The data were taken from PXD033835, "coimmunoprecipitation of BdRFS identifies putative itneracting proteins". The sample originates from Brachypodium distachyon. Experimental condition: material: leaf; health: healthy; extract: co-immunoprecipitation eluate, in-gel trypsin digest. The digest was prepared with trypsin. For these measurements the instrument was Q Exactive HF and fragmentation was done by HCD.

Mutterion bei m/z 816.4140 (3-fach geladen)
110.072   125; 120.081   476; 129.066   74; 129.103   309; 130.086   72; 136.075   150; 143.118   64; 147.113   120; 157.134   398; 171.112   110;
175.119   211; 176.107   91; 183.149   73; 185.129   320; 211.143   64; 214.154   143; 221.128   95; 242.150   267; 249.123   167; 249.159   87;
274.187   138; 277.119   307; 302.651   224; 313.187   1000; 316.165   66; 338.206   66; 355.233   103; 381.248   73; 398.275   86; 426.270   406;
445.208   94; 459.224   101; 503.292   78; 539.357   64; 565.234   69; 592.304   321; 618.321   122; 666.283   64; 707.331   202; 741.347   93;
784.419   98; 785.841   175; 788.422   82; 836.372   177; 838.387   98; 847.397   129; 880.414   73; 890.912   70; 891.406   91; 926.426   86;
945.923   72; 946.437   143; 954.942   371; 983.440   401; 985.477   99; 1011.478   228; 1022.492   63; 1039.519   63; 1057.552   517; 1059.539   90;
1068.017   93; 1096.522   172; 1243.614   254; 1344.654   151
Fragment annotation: 175.119 -> y1, 274.187 -> y2, 592.304 -> y6, 707.331 -> y7, 836.372 -> y8, 983.440 -> y9, 1096.522 -> y10, 1344.654 -> y12, 741.347 -> y13(2+), 847.397 -> y15(2+), 890.912 -> y16(2+), 926.426 -> y17(2+), 954.942 -> y18(2+), 1011.478 -> y19(2+), 1068.017 -> y20(2+), 185.129 -> b2, 313.187 -> b3, 426.270 -> b4, 539.357 -> b5, 838.387 -> y15-H2O(2+), 945.923 -> y18-H2O(2+), 946.437 -> y18-NH3(2+), 157.134 -> a2, 398.275 -> a4, 129.066 -> int GA, 143.118 -> int IG-CO, 171.112 -> int IG, 214.154 -> int LQ-CO, 221.128 -> int TF-CO, 242.150 -> int LQ, 249.123 -> int TF, 277.119 -> int FE, 355.233 -> int LQL, 110.072 -> imm(H), 120.081 -> imm(F), 891.406 -> y16(2+) iso1
Interpretation: ALQLIGASPDHTFIFEDSSSGVR (secure, 99%)
Modifications: none | Elemental formula: C108H167N29O36 | Cleavages seen: 16 of 22 | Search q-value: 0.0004 | From protein: Haloacid dehalogenase-like hydrolase domain-containing protein Sgpp (LOC100831053, A0A0Q3FIK9) | Species: Brachypodium distachyon